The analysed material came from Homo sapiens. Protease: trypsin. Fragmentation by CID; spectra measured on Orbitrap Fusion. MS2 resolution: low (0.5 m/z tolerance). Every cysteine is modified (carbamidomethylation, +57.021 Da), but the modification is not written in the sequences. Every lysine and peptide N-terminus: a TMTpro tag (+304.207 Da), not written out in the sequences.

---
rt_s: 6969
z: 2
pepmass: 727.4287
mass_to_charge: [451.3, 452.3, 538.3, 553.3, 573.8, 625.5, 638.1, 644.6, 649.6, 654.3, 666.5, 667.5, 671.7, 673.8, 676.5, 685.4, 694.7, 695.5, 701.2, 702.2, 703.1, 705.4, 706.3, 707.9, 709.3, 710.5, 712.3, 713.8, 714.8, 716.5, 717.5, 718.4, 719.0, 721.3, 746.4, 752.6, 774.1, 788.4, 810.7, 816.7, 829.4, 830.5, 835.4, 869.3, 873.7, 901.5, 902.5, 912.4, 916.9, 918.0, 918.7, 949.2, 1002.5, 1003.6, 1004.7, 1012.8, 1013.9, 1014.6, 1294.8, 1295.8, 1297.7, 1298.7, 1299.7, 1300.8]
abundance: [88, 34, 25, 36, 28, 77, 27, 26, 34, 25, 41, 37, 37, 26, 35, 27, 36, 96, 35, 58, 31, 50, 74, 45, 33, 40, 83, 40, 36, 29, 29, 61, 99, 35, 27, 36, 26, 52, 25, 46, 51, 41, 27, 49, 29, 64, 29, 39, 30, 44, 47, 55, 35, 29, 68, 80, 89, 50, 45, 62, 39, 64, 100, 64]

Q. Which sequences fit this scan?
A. FTLYSSK
Confidence: 99%

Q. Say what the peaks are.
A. 451.3 is y1 | 625.5 is y3 | 901.5 is y5 | 718.4 is precursor-H2O^2 | 788.4 is y4 | 829.4 is b4 | 666.5 is b3 | 553.3 is b2 | 1002.5 is y6 | 902.5 is y5 M+1 | 538.3 is y2

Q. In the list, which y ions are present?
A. y1, y2, y3, y4, y5 and y6.

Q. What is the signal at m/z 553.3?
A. The peak at m/z 553.3 is the ion b2, which here means the first 2 residues (FT), charge 1+.

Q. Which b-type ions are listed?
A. b2, b3 and b4.